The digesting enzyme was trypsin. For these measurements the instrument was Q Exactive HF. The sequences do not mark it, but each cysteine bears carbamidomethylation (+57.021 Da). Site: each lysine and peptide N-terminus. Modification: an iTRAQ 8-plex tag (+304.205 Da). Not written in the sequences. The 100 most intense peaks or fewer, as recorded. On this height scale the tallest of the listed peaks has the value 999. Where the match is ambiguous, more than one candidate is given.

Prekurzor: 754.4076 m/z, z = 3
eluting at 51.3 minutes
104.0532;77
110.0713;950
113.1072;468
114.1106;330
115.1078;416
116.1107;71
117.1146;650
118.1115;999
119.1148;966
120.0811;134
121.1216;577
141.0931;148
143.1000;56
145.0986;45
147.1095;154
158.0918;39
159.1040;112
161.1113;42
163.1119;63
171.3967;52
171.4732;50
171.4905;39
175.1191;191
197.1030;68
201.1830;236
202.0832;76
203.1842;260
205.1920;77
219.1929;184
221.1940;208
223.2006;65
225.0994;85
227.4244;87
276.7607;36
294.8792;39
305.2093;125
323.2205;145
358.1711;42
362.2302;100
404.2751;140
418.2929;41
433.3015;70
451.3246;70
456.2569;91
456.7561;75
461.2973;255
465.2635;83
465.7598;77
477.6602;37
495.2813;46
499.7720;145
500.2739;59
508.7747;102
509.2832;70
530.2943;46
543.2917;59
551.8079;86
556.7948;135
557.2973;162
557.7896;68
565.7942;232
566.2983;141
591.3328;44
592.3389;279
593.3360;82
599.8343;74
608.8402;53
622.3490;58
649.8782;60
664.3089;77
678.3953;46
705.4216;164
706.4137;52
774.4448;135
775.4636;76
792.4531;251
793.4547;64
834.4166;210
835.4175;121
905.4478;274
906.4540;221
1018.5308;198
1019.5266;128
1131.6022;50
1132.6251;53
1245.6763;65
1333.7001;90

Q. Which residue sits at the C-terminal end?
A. Residue: arginine (R).

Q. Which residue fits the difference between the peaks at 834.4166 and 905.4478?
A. Measured gap 71.0312 versus residue mass 71.0371: a match to alanine (A).

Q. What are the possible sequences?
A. GVMISHSNIIAGITGMAER, 99%

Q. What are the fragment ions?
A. 104.05 -> imm M, 110.07 -> imm H, 113.11 -> reporter ion, 114.11 -> reporter ion, 115.11 -> reporter ion, 116.11 -> reporter ion, 117.11 -> reporter ion, 118.11 -> reporter ion, 119.11 -> reporter ion, 121.12 -> reporter ion, 158.09 -> y1-NH3, 175.12 -> y1, 202.08 -> internal-SN, 305.21 -> whole tag, 358.17 -> y3-NH3, 362.23 -> b1, 433.30 -> a2, 456.26 -> b6-H2O++, 456.76 -> b6-H2O++ isotope, 461.30 -> b2, 465.26 -> b6++, 499.77 -> b7-H2O++, 500.27 -> b7-H2O++ isotope, 508.77 -> b7++, 556.79 -> b8-H2O++, 557.30 -> b8-NH3++, 557.79 -> y11-NH3++, 565.79 -> b8++, 566.30 -> b8++ isotope, 592.34 -> b3, 622.35 -> b9++, 664.31 -> y6, 705.42 -> b4, 774.44 -> b5-H2O, 792.45 -> b5, 793.45 -> b5 isotope, 834.42 -> y8, 835.42 -> y8 isotope, 905.45 -> y9, 906.45 -> y9 isotope, 1018.53 -> y10, 1019.53 -> y10 isotope, 1131.60 -> y11, 1245.68 -> y12

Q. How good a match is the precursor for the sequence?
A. Calc. m/z 754.4064, error +1.6 ppm.

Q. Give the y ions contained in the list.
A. y1, y6, y8, y9, y10, y11 and y12.

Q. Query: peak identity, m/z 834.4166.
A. m/z 834.4166 is assigned as y8, that is, the last 8 residues (GITGMAER), charge 1+.

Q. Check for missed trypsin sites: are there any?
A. No.